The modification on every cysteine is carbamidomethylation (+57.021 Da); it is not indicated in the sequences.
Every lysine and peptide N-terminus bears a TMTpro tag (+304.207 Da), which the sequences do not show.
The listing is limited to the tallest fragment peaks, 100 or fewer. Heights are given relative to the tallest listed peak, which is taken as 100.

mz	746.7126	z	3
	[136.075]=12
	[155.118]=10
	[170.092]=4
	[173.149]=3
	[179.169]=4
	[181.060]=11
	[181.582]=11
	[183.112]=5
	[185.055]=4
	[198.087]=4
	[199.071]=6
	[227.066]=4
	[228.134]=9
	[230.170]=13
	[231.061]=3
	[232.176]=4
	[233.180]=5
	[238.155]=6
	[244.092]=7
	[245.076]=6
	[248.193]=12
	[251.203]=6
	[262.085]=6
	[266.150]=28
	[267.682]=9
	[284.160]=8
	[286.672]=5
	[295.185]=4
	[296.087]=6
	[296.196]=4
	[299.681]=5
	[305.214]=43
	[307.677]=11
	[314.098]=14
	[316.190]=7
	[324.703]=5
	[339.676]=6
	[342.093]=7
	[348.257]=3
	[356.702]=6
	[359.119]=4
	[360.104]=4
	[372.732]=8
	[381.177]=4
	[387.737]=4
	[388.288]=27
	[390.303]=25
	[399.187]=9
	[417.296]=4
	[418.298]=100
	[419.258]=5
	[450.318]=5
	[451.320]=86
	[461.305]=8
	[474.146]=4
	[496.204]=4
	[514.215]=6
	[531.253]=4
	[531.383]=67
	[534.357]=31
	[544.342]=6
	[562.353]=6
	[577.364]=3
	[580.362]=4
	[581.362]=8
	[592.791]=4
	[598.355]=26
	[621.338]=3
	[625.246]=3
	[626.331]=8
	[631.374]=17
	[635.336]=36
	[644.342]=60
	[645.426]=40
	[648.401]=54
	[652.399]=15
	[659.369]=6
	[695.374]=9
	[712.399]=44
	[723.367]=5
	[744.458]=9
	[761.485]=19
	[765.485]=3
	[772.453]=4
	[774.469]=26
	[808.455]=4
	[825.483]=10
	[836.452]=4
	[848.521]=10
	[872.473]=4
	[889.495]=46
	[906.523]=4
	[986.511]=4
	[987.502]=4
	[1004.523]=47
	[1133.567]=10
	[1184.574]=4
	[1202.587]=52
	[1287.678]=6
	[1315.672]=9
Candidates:
1) IINEDDES[Phospho]LLNM[Oxidation]K (confident)
PTMs: phosphorylation on S8 and oxidation on M12
Calculated monoisotopic mass: 2237.1148 Da
Precursor mass error: +0.5 ppm
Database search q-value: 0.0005
From protein: Nucleoside transporter 2 (PF3D7_0824400, Q8IB78)
Protein positions: 20-32
Taxon: Plasmodium falciparum
Precursor neutral mass: 2237.116 Da
Order not fixed by the main ion series: S8-L9
Assigned peaks: {"227.066": "internal ED-H2O", "228.134": "internal IN", "231.061": "internal DD", "244.092": "internal NE", "245.076": "internal ED", "262.085": "internal NM[Oxidation]", "267.682": "y2-CH4SO 2+", "299.681": "y2 2+", "305.214": "whole tag", "324.703": "y3-CH4SO 2+", "342.093": "internal EDD-H2O", "356.702": "y3 2+", "359.119": "internal NED", "360.104": "internal EDD", "390.303": "a1", "418.298": "b1", "451.320": "y1", "474.146": "internal NEDD", "531.383": "b2", "534.357": "y2-CH4SO", "598.355": "y2", "626.331": "y8-H3PO4 2+", "645.426": "b3", "648.401": "y3-CH4SO", "695.374": "y3-NH3", "712.399": "y3", "761.485": "y4-CH4SO", "774.469": "b4", "808.455": "y4-NH3", "825.483": "y4", "872.473": "b5-NH3", "889.495": "b5", "986.511": "b6-H2O", "987.502": "b6-NH3", "1004.523": "b6", "1133.567": "b7", "1202.587": "b8-H3PO4", "1315.672": "b9-H3PO4"}

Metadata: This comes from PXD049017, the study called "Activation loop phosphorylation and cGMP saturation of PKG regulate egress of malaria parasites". The sample is from Plasmodium falciparum 3D7. Sample details: strain: 3D7; material: schizonts; treatment: compound 2 for 2 h then washout for 15 min; extract: phosphopeptides (SMOAC TiO2 and Fe-NTA), high pH reversed-phase fraction; tmt mix: PKG-GFP control, pkg T695A and pkg T695E lines (rapamycin treated), 3 biological x 2 technical replicates; fraction: 4. The proteins had been digested by trypsin. Fragment spectra were generated by HCD and measured on Orbitrap Eclipse.